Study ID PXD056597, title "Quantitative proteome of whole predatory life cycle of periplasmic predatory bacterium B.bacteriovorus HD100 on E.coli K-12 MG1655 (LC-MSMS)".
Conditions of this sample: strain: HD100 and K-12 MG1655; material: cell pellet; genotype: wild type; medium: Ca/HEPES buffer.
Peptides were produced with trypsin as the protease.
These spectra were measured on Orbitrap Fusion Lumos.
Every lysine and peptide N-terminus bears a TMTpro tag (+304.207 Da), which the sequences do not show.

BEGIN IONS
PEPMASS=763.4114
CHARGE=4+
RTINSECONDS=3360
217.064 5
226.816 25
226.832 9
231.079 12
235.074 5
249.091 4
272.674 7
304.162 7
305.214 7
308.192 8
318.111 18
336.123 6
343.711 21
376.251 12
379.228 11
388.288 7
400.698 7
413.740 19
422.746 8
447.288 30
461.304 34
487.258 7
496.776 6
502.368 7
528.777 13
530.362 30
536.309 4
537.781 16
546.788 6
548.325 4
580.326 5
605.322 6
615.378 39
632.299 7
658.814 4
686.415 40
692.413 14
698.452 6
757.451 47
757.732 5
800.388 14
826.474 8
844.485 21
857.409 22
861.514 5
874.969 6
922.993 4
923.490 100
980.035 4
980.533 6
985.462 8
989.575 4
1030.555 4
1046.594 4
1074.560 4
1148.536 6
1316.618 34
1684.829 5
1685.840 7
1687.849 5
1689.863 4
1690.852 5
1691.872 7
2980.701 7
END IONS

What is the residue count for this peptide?
25 residues.

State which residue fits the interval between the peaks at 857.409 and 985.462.
Gap 128.053: glutamine (Q), residue mass 128.059.

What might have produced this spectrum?
  AAPAAASM(ox)TIPKPAYQGPAGAAEER (very strong, 99%)

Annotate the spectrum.
217.064,int SM(ox)-H2O
231.079,int M(ox)T-H2O
235.074,int SM(ox)
249.091,int M(ox)T
304.162,y2
305.214,tag ion
318.111,int SM(ox)T-H2O
336.123,int SM(ox)T
376.251,b1
400.698,y8 2+
447.288,b2
502.368,int PK-CO
530.362,int PK
615.378,b4
632.299,y6
658.814,y13 2+
686.415,b5
698.452,int PKPA
757.451,b6
800.388,y8
826.474,b7-H2O
844.485,b7
857.409,y9
861.514,int PKPAY
874.969,y14 2+
923.490,y15 2+
980.035,y16 2+
980.533,y16 2+ isotope
985.462,y10
989.575,int PKPAYQ
1030.555,y17 2+
1074.560,b9-H2O
1148.536,y11
1316.618,y13

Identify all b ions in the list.
b1, b2, b4, b5, b6 and b7.

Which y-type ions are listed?
y2, y6, y8, y9, y10, y11, y13, y14, y15, y16 and y17.

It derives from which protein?
Dihydrolipoamide acetyltransferase component of pyruvate dehydrogenase complex (pdhC, Q6MPR6), residues 290 to 314.